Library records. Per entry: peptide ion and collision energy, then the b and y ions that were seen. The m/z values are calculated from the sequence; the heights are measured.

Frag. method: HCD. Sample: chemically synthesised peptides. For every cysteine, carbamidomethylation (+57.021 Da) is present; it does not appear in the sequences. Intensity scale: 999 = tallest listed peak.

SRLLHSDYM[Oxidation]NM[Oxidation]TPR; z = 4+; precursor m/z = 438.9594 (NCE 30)
136.589   108 [y2^2],
175.119   365 [y1],
244.140   51 [b2],
260.631   20 [y4^2],
272.172   999 [y2],
304.187   201 [b5^2],
347.703   74 [b6^2],
357.224   56 [b3],
373.219   332 [y3],
391.170   71 [y6^2],
405.217   726 [b7^2],
460.873   19 [b11^3],
470.309   337 [b4],
486.749   497 [b8^2],
560.266   301 [b9^2],
607.367   178 [b5],
617.288   268 [b10^2],
634.298   83 [y5],
694.399   32 [b6],
809.426   141 [b7],
972.490   47 [b8]

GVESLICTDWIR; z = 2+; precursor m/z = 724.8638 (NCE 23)
157.097   140 [b2],
175.119   100 [y1],
286.140   105 [b3],
288.203   73 [y2],
373.172   94 [b4],
425.697   7 [y6^2],
474.282   73 [y3],
482.239   33 [y7^2],
486.256   277 [b5],
538.781   23 [y8^2],
582.298   40 [y9^2],
589.309   104 [y4],
599.340   246 [b6],
646.819   214 [y10^2],
690.357   194 [y5],
696.353   10 [y11^2],
759.371   55 [b7],
850.388   947 [y6],
860.418   30 [b8],
963.472   999 [y7],
975.445   29 [b9],
1076.556   169 [y8],
1161.525   27 [b10],
1163.588   280 [y9],
1274.609   58 [b11],
1292.630   80 [y10]

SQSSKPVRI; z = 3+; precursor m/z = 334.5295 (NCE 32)
132.102   4 [y1],
216.098   62 [b2],
242.666   93 [y4^2],
288.203   51 [y2],
303.130   9 [b3],
306.713   22 [y5^2],
350.229   9 [y6^2],
387.271   129 [y3],
393.745   32 [y7^2],
484.324   999 [y4],
612.419   65 [y5],
699.451   41 [y6],
786.483   10 [y7]

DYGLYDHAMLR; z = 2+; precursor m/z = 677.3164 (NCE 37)
175.119   246 [y1],
279.098   539 [b2],
288.203   73 [y2],
314.173   195 [y5^2],
336.119   727 [b3],
371.687   88 [y6^2],
419.243   143 [y3],
449.203   54 [b4],
453.219   167 [y7^2],
490.281   307 [y4],
509.761   62 [y8^2],
538.271   115 [y9^2],
612.266   12 [b5],
619.803   37 [y10^2],
627.340   999 [y5],
742.366   473 [y6],
864.352   15 [b7],
905.430   629 [y7],
935.389   22 [b8],
1018.514   104 [y8],
1066.430   6 [b9],
1075.535   366 [y9]

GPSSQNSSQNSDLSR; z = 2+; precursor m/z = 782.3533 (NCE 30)
155.081   343 [b2],
175.119   218 [y1],
242.114   306 [b3],
262.151   308 [y2],
329.146   164 [b4],
375.235   350 [y3],
490.262   132 [y4],
577.294   243 [y5],
658.279   299 [b7],
661.800   159 [y12^2],
691.337   446 [y6],
753.843   155 [y14^2],
819.396   218 [y7],
906.428   531 [y8],
993.460   731 [y9],
1107.503   999 [y10],
1235.561   312 [y11],
1322.593   267 [y12],
1409.625   286 [y13]

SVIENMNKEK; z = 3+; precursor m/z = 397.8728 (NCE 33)
147.113   999 [y1],
187.108   333 [b2],
276.155   83 [y2],
382.192   71 [y6^2],
404.250   246 [y3],
446.713   75 [y7^2],
503.255   165 [y8^2],
518.293   348 [y4],
649.334   229 [y5],
763.377   590 [y6],
892.419   562 [y7]

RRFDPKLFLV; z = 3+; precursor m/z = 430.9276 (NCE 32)
118.086   179 [y1],
157.108   21 [b2^2],
231.170   102 [y2],
288.156   999 [b4^2],
313.210   21 [b2],
400.730   106 [b6^2],
457.272   114 [b7^2],
530.806   208 [b8^2],
575.305   355 [b4],
587.348   50 [b9^2],
672.358   27 [b5],
716.471   23 [y6]

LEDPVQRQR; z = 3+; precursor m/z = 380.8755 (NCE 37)
175.119   129 [y1],
230.143   3 [y3^2],
243.134   24 [b2],
294.172   22 [y4^2],
303.178   54 [y2],
343.706   36 [y5^2],
392.233   999 [y6^2],
449.746   22 [y7^2],
459.279   5 [y3],
514.268   33 [y8^2],
554.282   13 [b5],
587.337   29 [y4],
686.406   15 [y5],
783.458   4 [y6]

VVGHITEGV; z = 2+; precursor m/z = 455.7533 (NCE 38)
118.086   999 [y1],
175.108   743 [y2],
199.144   108 [b2],
393.224   739 [b4],
506.309   264 [b5],
607.356   65 [b6],
712.362   50 [y7],
736.399   49 [b7],
793.420   115 [b8]

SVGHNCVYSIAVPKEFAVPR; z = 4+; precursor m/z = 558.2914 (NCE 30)
175.119   115 [y1],
186.124   36 [y3^2],
187.108   148 [b2],
244.129   24 [b3],
328.134   82 [b6^2],
371.240   67 [y3],
377.669   63 [b7^2],
381.188   23 [b4],
423.745   43 [y7^2],
442.277   70 [y4],
459.200   27 [b8^2],
472.272   999 [y8^2],
495.231   31 [b5],
521.806   168 [y9^2],
557.324   382 [y10^2],
589.346   133 [y5],
613.866   191 [y11^2],
617.326   37 [y16^3],
655.262   165 [b6],
657.382   552 [y12^2],
663.012   38 [y17^3],
682.019   163 [y18^3],
718.388   197 [y6],
738.914   327 [y13^2],
754.330   282 [b7],
846.483   63 [y7],
943.536   585 [y8],
1004.425   43 [b9],
1113.641   50 [y10]

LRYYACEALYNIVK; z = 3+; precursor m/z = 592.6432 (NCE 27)
147.113   113 [y1],
246.181   104 [y2],
270.192   37 [b2],
298.663   7 [b4^2],
318.689   26 [y5^2],
334.182   67 [b5^2],
359.265   43 [y3],
375.231   83 [y6^2],
410.750   21 [y7^2],
414.197   148 [b6^2],
473.308   181 [y4],
478.718   253 [b7^2],
514.237   196 [b8^2],
555.287   90 [y9^2],
570.779   48 [b9^2],
596.319   207 [b4],
636.372   999 [y5],
652.311   17 [b10^2],
667.356   657 [b5],
709.332   25 [b11^2],
749.456   816 [y6],
765.874   43 [b12^2],
820.493   673 [y7],
827.387   289 [b6],
949.535   318 [y8],
956.429   386 [b7],
1027.467   371 [b8],
1109.566   50 [y9],
1140.551   61 [b9],
1417.657   6 [b11]

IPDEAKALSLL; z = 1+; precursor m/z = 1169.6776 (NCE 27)
211.144   21 [b2],
455.214   87 [b4],
526.251   212 [b5],
644.434   161 [y6],
654.346   480 [b6],
715.471   66 [y7],
725.383   661 [b7],
838.467   970 [b8],
844.514   94 [y8],
925.499   601 [b9],
959.541   73 [y9],
1038.583   999 [b10],
1056.594   111 [y10]

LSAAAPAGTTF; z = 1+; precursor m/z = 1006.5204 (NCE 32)
166.086   9 [y1],
201.123   19 [b2],
267.134   100 [y2],
272.160   69 [b3],
343.198   104 [b4],
368.182   27 [y3],
414.235   76 [b5],
425.203   27 [y4],
496.240   30 [y5],
511.287   45 [b6],
582.325   25 [b7],
593.293   999 [y6],
639.346   14 [b8],
664.330   139 [y7],
735.367   4 [y8],
740.394   15 [b9],
841.441   5 [b10]

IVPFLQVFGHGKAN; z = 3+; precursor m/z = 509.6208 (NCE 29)
133.061   279 [y1],
213.160   447 [b2],
263.640   112 [y5^2],
389.214   208 [y4],
479.249   146 [y9^2],
535.791   470 [y10^2],
583.295   170 [y6],
609.325   403 [y11^2],
657.851   999 [y12^2],
730.363   277 [y7],
829.432   255 [y8],
957.490   227 [y9],
1070.574   159 [y10]